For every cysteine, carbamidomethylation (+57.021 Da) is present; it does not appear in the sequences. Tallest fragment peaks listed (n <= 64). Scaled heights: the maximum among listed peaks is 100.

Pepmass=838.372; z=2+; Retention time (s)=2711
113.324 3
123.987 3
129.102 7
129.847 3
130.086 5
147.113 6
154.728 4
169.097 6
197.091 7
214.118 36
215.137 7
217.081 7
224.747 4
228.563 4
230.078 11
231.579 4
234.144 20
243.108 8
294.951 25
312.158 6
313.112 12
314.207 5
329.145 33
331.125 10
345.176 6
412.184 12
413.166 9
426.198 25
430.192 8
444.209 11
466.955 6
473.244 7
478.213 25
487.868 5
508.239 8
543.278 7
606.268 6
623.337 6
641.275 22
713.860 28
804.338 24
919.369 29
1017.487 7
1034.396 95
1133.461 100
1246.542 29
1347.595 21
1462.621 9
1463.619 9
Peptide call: VNN(deam)TLVDDYYDESK
Confidence: very strong
Share of listed intensity explained: 78%; Backbone bonds with an ion: 11 of 13; Protein match: Interleukin-1 receptor-like 2 (IL1RL2, Q9HB29); Position in protein: 265-278
Marked peaks:
y(1)-H2O 129.10
y(1)-NH3 130.09
y(1) 147.11
b(2)-NH3 197.09
b(2) 214.12
internal TL 215.14
internal N(deam)T 217.08
internal NN(deam) 230.08
y(2) 234.14
internal NN(deam)T-H2O 313.11
internal TLV 314.21
b(3) 329.15
internal NN(deam)T 331.13
y(3)-H2O 345.18
b(4)-H2O 412.18
b(4)-NH3 413.17
b(4) 430.19
internal NN(deam)TL 444.21
y(4) 478.21
b(5) 543.28
y(5) 641.28
y(6) 804.34
y(7) 919.37
y(8) 1034.40
y(9) 1133.46
y(10) 1246.54
y(11) 1347.60
y(12) 1462.62
y(12) M+1 1463.62

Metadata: Organism: Homo sapiens. For digestion, trypsin was used. How were the ions fragmented? By HCD.